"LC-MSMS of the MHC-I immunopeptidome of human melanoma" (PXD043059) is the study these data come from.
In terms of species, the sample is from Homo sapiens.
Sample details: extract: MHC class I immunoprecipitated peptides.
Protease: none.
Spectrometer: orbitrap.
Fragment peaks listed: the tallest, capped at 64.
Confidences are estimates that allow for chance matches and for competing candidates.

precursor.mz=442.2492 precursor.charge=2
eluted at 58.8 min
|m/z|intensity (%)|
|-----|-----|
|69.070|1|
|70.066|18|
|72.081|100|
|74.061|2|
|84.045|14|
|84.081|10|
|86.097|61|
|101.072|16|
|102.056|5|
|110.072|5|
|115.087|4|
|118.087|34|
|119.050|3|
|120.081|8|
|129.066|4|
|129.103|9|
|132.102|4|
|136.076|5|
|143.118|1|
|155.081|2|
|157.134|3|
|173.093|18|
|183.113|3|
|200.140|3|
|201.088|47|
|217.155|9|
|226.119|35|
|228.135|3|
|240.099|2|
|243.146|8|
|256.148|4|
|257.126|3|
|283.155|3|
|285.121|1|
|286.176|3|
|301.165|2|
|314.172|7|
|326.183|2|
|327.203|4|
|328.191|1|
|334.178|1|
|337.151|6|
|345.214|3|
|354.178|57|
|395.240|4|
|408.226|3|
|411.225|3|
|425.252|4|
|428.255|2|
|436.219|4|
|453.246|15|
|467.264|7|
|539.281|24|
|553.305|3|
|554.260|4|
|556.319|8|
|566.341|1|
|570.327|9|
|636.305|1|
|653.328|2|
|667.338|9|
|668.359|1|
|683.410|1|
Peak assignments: 118.087 [y1 +V]; 217.155 [y2 +V]; 345.214 [y3 +Q]; 570.327 [y5 +PQ]; 683.410 [y6 +L]; 201.088 [b2 +AE]; 314.172 [b3 +L]; 411.225 [b4 +P]; 539.281 [b5 +Q]; 667.338 [b6 +Q]; 327.203 [y3-H2O]; 328.191 [y3-NH3]; 553.305 [y5-NH3]; 173.093 [a2]; 286.176 [a3]; 200.140 [int(QV-CO)]; 226.119 [int(PQ)]; 228.135 [int(QV)]; 257.126 [int(QQ)]; 354.178 [int(PQQ)]; 453.246 [int(PQQV)]; 467.264 [int(LPQQ)]; 70.066 [imm. P]; 72.081 [imm. V]; 84.045 [imm. E-H2O]; 86.097 [imm. L/I]; 101.072 [imm. Q]; 102.056 [imm. E]
Proposed peptide: AELPQQVV [60%] or AEIPQQVV [40%]
I/L variants: identical fragment masses.
Measured neutral mass: 882.484 Da